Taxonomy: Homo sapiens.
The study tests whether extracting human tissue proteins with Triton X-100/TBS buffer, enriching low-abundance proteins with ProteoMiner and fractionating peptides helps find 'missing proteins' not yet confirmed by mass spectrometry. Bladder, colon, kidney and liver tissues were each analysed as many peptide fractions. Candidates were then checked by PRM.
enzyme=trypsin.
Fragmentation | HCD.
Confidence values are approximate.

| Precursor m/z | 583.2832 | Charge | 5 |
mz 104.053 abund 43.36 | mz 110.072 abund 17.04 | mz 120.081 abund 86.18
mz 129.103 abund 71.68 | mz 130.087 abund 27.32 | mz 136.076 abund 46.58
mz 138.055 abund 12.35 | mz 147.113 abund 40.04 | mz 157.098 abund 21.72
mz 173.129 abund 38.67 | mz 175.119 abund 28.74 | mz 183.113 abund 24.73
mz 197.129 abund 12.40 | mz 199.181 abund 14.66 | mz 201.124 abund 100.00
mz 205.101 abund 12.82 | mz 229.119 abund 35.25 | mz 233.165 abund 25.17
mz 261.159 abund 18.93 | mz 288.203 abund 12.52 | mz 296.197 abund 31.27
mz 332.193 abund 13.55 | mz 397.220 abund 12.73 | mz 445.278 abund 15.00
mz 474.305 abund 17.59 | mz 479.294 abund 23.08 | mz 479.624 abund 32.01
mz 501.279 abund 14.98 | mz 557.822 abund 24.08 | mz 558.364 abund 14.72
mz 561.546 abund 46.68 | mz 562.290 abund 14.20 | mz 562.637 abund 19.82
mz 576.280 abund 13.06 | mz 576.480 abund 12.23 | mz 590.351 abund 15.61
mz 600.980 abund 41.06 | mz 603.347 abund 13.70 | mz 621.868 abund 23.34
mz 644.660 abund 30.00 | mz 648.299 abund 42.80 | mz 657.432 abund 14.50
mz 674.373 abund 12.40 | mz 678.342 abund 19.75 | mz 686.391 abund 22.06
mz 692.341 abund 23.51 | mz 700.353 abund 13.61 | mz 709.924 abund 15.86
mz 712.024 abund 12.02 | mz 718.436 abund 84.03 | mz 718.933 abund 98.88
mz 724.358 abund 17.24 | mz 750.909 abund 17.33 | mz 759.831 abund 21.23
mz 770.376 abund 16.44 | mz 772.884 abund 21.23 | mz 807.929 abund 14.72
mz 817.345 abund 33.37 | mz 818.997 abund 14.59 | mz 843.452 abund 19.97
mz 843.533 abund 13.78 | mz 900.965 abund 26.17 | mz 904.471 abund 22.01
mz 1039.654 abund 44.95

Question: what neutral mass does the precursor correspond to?
(m/z − 1.00728) × 5 = 2911.380 Da.

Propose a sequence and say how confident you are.
KQEDFMTTMDANEEKINAVVETGRR
Posterior probability: 99%

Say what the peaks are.
175.119: y(1)+, 130.087: y(3)+++, 501.279: y(9)++, 557.822: y(10)++, 621.868: y(11)++, 686.391: y(12)++, 750.909: y(13)++, 807.929: y(14)++, 843.452: y(15)++, 562.637: y(15)+++, 900.965: y(16)++, 600.980: y(16)+++, 644.660: y(17)+++, 678.342: y(18)+++, 712.024: y(19)+++, 648.299: b(5)+, 104.053: immonium M, 120.081: immonium F

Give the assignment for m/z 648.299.
The ion at m/z 648.299 is b(5)+, corresponding to the first 5 residues (KQEDF), charge 1+.

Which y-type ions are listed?
y1, y3, y9, y10, y11, y12, y13, y14, y15, y16, y17, y18 and y19.